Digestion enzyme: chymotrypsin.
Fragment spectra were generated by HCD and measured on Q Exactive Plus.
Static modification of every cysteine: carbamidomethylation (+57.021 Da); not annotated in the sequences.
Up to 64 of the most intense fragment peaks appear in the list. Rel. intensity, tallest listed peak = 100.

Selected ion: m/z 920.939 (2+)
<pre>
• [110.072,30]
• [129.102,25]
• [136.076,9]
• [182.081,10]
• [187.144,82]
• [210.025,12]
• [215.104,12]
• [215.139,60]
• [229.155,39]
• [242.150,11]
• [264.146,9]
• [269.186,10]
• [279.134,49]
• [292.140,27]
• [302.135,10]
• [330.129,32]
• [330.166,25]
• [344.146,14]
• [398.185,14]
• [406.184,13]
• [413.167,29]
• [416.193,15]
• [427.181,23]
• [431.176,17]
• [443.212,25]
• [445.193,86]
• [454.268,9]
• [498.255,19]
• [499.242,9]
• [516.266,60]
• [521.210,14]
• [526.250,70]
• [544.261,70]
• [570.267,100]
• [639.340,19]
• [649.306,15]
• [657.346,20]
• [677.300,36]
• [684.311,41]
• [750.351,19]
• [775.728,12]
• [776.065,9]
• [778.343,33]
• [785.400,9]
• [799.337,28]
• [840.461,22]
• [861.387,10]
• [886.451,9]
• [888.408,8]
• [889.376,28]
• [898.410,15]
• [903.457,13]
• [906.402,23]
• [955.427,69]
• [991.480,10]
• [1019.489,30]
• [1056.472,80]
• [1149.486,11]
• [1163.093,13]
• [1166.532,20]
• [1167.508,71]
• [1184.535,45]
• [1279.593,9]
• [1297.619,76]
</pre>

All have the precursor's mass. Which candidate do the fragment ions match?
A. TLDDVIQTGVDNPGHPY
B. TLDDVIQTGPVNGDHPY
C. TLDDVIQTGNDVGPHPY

A, which is TLDDVIQTGVDNPGHPY. The b and y ion matches total 19 for A, 16 for B and 17 for C.

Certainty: very high
Assigned peaks: 110.072 immonium H | 136.076 immonium Y | 182.081 y(1) | 187.144 a(2) | 215.104 int(DV) | 215.139 b(2) | 242.150 int(IQ) | 279.134 y(2) | 292.140 int(PGH) | 330.129 int(DDV) | 330.166 b(3) | 344.146 int(LDD) | 398.185 y(3)-H2O | 406.184 int(NPGH) | 416.193 y(3) | 427.181 b(4)-H2O | 443.212 int(LDDV) | 445.193 b(4) | 516.266 a(5) | 526.250 b(5)-H2O | 544.261 b(5) | 570.267 y(5) | 639.340 b(6)-H2O | 649.306 y(12)^2+ | 657.346 b(6) | 684.311 y(6) | 785.400 b(7) | 799.337 y(7) | 886.451 b(8) | 898.410 y(8) | 955.427 y(9) | 1056.472 y(10) | 1166.532 y(11)-H2O | 1167.508 y(11)-NH3 | 1184.535 y(11) | 1297.619 y(12)